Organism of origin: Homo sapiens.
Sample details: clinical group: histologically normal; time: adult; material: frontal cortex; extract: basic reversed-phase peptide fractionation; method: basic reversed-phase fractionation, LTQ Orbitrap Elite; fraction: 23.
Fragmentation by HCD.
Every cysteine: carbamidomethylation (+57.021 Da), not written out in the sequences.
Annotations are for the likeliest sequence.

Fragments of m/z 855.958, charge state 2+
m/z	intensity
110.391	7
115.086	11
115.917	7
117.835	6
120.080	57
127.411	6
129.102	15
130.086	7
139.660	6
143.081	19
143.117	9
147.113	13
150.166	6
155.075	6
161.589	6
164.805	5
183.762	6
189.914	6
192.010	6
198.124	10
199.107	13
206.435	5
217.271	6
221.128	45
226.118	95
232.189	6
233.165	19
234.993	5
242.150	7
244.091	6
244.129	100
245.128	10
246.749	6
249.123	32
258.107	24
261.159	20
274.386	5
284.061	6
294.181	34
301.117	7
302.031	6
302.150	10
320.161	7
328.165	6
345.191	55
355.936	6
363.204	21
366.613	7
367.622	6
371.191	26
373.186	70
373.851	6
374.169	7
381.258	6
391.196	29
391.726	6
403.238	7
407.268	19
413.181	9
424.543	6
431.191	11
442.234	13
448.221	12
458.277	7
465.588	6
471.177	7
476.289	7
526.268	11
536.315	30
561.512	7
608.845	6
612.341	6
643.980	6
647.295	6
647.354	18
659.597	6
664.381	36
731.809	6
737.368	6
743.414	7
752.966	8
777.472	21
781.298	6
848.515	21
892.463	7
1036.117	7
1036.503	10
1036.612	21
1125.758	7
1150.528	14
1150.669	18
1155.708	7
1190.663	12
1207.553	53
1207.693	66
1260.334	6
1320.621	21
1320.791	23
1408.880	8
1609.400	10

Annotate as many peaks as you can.
147.113,y1
294.181,y2
407.268,y3
143.081,b1
244.129,b2
391.196,b3
129.102,y1-H2O
130.086,y1-NH3
226.118,b2-H2O
373.186,b3-H2O
115.086,a1
363.204,a3
371.191,IQE internal
374.169,NSTA internal
120.080,imm. F

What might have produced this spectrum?
[Carbamyl]-VTFIGNSTAIQELFK 99%

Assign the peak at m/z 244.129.
m/z 244.129: b2, the first 2 residues (VT), charge 1+.